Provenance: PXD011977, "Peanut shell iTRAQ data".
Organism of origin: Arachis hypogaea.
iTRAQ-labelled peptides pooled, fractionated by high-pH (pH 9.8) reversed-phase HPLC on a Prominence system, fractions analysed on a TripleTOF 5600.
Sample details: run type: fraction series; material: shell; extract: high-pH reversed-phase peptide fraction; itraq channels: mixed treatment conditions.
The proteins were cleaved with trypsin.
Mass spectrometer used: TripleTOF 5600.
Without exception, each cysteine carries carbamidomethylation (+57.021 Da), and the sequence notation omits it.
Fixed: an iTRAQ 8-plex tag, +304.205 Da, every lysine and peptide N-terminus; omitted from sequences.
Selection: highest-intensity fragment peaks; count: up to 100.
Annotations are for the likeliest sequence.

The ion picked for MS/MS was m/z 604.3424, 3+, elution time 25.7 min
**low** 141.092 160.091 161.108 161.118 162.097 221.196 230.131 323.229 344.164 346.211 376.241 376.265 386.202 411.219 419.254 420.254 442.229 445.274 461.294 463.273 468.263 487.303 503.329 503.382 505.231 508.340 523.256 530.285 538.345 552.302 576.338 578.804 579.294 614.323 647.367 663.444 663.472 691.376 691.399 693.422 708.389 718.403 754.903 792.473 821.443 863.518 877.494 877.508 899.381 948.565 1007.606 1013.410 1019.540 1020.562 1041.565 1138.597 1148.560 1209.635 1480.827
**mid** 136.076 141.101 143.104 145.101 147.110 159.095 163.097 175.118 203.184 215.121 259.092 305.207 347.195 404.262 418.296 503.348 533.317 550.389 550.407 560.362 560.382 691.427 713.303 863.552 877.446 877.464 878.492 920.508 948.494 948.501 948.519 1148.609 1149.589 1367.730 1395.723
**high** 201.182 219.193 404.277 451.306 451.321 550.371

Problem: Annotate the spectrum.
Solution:
y1	451.321
b1	404.277
y2	550.389
b7	948.519
cleaved tag	305.207
b3	560.362
b9	1148.609
b6	877.464
y5	863.552
b2	503.348
a7	920.508
b4	691.399
b8	1019.540
y3	663.472
y8-NH3(2+)	552.302
y7-H2O(2+)	487.303

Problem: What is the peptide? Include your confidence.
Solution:
1. VVGMEGAAEIVK (99%)

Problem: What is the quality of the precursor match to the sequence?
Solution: The m/z calculates to 604.3567, so the error is -23.7 ppm.

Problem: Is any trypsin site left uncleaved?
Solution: No missed cleavages.

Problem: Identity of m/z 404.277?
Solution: What appears at m/z 404.277 is b1, namely the first residue (V), charge 1+.

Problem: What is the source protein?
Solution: Insulin-degrading enzyme-like 1, peroxisomal (Ahy_B06g080261, A0A444YHM6), residues 2 to 13.